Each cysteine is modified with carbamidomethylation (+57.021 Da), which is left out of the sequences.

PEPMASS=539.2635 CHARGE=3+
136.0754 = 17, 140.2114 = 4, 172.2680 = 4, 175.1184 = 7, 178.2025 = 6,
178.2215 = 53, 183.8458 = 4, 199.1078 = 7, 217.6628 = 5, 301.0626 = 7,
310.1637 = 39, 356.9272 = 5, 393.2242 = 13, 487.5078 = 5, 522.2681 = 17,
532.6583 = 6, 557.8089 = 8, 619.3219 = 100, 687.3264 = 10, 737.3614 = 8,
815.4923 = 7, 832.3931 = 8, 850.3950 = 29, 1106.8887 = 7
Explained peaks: 175.1184 (y1 +R), 393.2242 (y3 +FA), 522.2681 (y4 +E), 619.3219 (y5 +P), 310.1637 (y5^2), 687.3264 (b5), 850.3950 (b6 +Y), 832.3931 (b6-18), 136.0754 (immonium Y)
Candidates:
1) SK[+114.0429]IEDYFPEFAR, 0.99
Mods: a diglycine remnant of ubiquitin on K2 | Precursor mass error: +0.5 ppm | Matched intensity: 64% | Bond coverage: 6 of 11 | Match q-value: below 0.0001 | Measured neutral mass: 1614.769 Da | Residues whose order the peaks leave open: S1-D5, F10-A11

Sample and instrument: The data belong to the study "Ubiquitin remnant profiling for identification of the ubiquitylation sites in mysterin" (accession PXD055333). Source species: Homo sapiens. The proteins had been digested by trypsin. Fragmentation: HCD; instrument: Orbitrap Fusion Lumos.